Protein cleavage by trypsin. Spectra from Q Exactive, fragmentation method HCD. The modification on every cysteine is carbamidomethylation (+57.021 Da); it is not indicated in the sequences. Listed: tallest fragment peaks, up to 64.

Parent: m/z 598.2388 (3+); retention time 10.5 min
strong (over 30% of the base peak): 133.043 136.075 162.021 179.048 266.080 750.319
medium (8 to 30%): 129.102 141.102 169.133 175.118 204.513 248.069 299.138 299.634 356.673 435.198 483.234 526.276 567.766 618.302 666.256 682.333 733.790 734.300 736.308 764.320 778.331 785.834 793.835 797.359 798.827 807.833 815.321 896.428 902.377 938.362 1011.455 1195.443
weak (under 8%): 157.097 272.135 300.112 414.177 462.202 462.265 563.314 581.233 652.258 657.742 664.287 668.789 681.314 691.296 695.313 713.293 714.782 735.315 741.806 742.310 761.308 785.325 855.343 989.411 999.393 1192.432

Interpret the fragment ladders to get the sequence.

Precursor m/z 598.2388 at 3+ works out to 1791.695 Da neutral mass.

y series (read from the C-terminus; start 19.018, water plus a proton):
y1 179.048: +160.030 = C(+57.02)
y2 266.080: +87.032 = S
y4 462.202: +196.122 = maybe P + V; order not shown
y5 618.302: +156.100 = R
y6 778.331: +160.029 = C(+57.02)
y7 938.362: +160.031 = C(+57.02)
y9 1195.443: +257.081 = maybe C(+57.02) + P; order not shown
Gap between the last y ion and the whole peptide (MH+): 597.26 = an unread stretch

The b series is read from the N-terminus and starts from a proton (1.007):
b? 483.234: +482.227 = an unread stretch
b? 695.313: +212.079 = maybe D + P; order not shown
b? 855.343: +160.030 = C(+57.02)

Given the precursor mass, the b ion at 483.234 and the y ion at 1195.443 break bonds that are 115.03 apart: D
Given the precursor mass, the b ion at 695.313 and the y ion at 1195.443 break bonds that are 97.05 apart: P

Together the steps give <gap 482.227>DPCCCR<gap 196.122>SC, with each open stretch written as its mass.

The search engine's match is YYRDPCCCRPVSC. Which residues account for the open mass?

YYR weighs 482.228, for the gap of 482.227.
PV weighs 196.121, for the gap of 196.122.
Peptide mass: 1791.695 Da (calculated).

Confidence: confident
Identified fragments: 179.048 is y1; 266.080 is y2; 462.202 is y4; 618.302 is y5; 778.331 is y6; 938.362 is y7; 1195.443 is y9; 733.790 is y11^2; 815.321 is y12^2; 483.234 is b3; 299.634 is b4^2; 695.313 is b5; 855.343 is b6; 666.256 is b9^2; 714.782 is b10^2; 764.320 is b11^2; 807.833 is b12^2; 248.069 is y2-H2O; 761.308 is y6-NH3; 581.233 is b4-NH3; 657.742 is b9-NH3^2; 798.827 is b12-H2O^2; 299.138 is a2; 272.135 is int RD; 435.198 is int YRD; 133.043 is Imm-C(cam); 136.075 is Imm-Y